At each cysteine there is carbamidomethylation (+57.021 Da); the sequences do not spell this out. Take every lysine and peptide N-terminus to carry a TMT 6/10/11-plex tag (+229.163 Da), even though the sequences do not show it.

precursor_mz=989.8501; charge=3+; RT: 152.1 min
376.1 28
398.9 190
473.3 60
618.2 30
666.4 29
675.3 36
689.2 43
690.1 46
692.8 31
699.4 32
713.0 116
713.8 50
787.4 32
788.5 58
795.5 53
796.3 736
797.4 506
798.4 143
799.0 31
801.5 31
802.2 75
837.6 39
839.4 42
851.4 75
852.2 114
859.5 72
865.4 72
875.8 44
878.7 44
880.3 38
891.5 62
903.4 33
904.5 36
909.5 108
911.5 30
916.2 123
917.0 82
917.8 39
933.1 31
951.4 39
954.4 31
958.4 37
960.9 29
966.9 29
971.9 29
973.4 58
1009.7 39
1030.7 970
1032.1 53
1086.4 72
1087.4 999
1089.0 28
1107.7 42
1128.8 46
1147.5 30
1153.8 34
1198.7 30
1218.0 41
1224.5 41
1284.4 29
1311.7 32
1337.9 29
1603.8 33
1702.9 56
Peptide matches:
1. FQDAFITEEYEVEEVIPPEPK | 90%
Modifications: only the fixed ones; Calculated monoisotopic mass: 2966.5207 Da; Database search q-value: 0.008; Protein match: 97 kDa heat shock protein (PAPYR_1497, A0ABQ8UTH8); Residues: 513-533; Measured neutral mass: 2966.528 Da
Assigned peaks:
| m/z | ion |
|---|---|
| 376.1 | y1 |
| 473.3 | y2 |
| 699.4 | y4 |
| 796.3 | y5 |
| 398.9 | y5++ |
| 909.5 | y6 |
| 958.4 | y14++ |
| 951.4 | b6 |
| 851.4 | b12++ |
| 916.2 | b13++ |
| 891.5 | y6-H2O |

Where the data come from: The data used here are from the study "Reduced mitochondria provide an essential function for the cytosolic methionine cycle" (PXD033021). The sample was prepared from Paratrimastix pyriformis. Experimental condition: material: cells; tmt channels: differential centrifugation subcellular fractions (LOPIT). Protein digestion was performed with trypsin. MS2 spectra: CID, acquired on Orbitrap Fusion. Fragment tolerance: 0.5 m/z.